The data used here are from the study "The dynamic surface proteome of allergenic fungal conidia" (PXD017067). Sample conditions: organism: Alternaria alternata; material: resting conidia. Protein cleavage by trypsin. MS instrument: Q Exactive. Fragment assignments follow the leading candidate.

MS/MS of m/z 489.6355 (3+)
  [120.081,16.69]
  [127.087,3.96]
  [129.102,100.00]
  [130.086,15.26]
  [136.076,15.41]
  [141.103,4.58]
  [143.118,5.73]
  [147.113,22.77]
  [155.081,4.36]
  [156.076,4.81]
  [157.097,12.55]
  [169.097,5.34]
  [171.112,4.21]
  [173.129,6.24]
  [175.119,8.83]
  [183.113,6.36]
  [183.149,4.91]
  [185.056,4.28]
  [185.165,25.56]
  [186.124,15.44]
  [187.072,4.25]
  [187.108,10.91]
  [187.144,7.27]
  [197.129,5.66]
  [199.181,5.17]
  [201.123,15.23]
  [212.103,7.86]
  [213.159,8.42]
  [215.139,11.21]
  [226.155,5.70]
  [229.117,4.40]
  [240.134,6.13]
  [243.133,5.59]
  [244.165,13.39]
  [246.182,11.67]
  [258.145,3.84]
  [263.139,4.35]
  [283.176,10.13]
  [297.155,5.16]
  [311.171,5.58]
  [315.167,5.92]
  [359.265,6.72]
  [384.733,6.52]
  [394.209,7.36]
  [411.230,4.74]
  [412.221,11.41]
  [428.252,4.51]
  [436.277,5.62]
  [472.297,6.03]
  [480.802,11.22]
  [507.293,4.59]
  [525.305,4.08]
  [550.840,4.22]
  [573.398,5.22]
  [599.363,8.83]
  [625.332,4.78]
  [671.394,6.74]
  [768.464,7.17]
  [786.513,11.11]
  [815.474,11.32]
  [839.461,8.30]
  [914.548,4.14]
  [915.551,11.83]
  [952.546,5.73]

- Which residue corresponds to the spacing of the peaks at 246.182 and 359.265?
  Spacing 113.083 -> leucine or isoleucine (L/I), residue mass 113.084.

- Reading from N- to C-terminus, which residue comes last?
  Lysine, K.

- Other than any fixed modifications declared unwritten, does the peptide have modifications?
  Modifications to report: none.

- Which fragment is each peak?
  147.113 is y1 +K, 246.182 is y2 +V, 359.265 is y3 +L, 573.398 is y5 +TL, 786.513 is y8 +GGV, 915.551 is y9 +E, 550.840 is y11^2 +GK, 599.363 is y12^2 +P, 157.097 is b2 +GV, 130.086 is y1-17, 129.102 is a2, 240.134 is GVT-18 internal, 258.145 is GVT internal, 283.176 is PGK internal, 297.155 is GKE-18 internal, 315.167 is GKE internal, 412.221 is PGKE internal

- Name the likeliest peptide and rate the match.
  GVIPGKEGGVTLLVK
Match confidence: 99%

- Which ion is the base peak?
  Peak m/z 129.102 -> a2: the first 2 residues (GV), charge 1+, minus CO.

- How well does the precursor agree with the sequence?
  The calculated m/z equals 489.6362; accordingly, the error equals -1.5 ppm.